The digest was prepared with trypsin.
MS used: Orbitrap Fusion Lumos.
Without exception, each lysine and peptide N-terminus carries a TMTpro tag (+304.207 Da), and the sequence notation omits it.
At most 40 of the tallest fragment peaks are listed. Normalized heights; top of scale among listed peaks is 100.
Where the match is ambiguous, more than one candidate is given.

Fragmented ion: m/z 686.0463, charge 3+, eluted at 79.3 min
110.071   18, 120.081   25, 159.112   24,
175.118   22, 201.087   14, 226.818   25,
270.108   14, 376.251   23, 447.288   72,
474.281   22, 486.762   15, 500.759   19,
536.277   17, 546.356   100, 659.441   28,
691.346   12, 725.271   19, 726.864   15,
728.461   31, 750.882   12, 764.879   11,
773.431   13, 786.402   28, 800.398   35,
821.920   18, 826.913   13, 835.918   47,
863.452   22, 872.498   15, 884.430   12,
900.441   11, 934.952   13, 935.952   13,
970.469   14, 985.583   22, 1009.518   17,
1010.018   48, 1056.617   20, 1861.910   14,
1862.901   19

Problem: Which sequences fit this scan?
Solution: NTTQNHALVLADWLR, high

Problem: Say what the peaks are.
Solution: y1 175.118; y3 474.281; b5 863.452; y8 985.583; y9 1056.617; b6^2 500.759; immonium H 110.071; b7^2 536.277; y7 872.498; y6 773.431

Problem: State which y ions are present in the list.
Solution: y1, y3, y6, y7, y8 and y9.